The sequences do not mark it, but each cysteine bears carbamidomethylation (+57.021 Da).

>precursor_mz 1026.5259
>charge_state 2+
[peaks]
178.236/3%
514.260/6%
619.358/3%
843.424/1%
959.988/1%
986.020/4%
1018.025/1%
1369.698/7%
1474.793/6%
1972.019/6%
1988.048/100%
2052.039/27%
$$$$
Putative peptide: RLEDLSEAIVQDFTLM(ox)R
Confidence: toss-up, 60%
Also possible: none
Precursor neutral mass: 2051.037 Da
Fragment ions: {"b_4": 514.26, "b_7": 843.42, "b_12": 1369.70, "y_5-CH4SO": 619.36, "y_13-CH4SO": 1474.79, "precursor-NH3++": 1018.03, "precursor": 2052.04}

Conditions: The study's record names Spodoptera frugiperda and Trichoplusia ni. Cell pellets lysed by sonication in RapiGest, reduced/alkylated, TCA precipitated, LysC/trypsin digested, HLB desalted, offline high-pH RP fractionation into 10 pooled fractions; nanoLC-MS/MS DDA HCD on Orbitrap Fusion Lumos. Experimental condition: strain: High Five; material: cells; extract: tryptic peptides, high pH reversed-phase prefractionated; method: MaxQuant Andromeda peak list, HCD FTMS. Enzyme: trypsin. Note that fragments of known charge are reported as if singly charged.